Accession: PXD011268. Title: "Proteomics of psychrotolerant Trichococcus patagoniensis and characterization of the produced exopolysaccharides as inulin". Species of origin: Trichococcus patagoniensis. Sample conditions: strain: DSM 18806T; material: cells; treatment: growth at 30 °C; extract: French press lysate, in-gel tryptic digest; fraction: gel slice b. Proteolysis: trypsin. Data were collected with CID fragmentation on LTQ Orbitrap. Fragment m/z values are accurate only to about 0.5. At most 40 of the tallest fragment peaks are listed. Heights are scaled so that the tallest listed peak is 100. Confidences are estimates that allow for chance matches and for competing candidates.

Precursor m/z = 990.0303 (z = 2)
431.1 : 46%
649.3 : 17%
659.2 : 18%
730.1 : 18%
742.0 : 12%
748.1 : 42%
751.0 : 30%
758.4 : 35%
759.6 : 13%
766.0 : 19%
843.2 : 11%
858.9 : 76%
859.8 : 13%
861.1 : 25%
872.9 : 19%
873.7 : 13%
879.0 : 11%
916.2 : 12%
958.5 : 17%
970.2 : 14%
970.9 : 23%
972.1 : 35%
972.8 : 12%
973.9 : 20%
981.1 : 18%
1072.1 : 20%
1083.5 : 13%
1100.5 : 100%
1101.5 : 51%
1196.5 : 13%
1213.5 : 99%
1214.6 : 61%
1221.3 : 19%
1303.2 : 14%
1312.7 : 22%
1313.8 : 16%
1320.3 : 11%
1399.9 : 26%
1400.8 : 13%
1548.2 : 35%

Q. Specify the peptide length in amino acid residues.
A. Peptide length = 18 residues.

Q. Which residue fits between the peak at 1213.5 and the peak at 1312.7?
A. With a residue mass of 99.1, valine (V) matches the gap of 99.2.

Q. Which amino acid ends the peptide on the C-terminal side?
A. Arginine, R.

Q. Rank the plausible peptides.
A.
1. YVTDTSVILNDVLDAGKR: 0.99

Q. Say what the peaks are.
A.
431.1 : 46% y4
649.3 : 17% b6-H2O
659.2 : 18% y6
730.1 : 18% none
742.0 : 12% y14-H2O^2
748.1 : 42% b7-H2O
751.0 : 30% y14^2
758.4 : 35% y7
759.6 : 13% y7+i
766.0 : 19% b7
843.2 : 11% none
858.9 : 76% y16^2
859.8 : 13% none
861.1 : 25% b8-H2O
872.9 : 19% none
873.7 : 13% none
879.0 : 11% none
916.2 : 12% none
958.5 : 17% none
970.2 : 14% none
970.9 : 23% none
972.1 : 35% none
972.8 : 12% none
973.9 : 20% none
981.1 : 18% p-H2O^2
1072.1 : 20% none
1083.5 : 13% y10-NH3
1100.5 : 100% y10
1101.5 : 51% y10+i
1196.5 : 13% y11-NH3
1213.5 : 99% y11
1214.6 : 61% y11+i
1221.3 : 19% b11
1303.2 : 14% none
1312.7 : 22% y12
1313.8 : 16% y12+i
1320.3 : 11% b12
1399.9 : 26% none
1400.8 : 13% none
1548.2 : 35% none

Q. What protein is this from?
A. Adenylosuccinate synthetase (purA, A0A2T5IIK4), residues 199 to 216.

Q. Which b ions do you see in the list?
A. b7, b11 and b12.

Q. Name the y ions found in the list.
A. y4, y6, y7, y10, y11, y12, y14 and y16.

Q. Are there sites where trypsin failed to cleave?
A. Number missed: 1, directly after K17.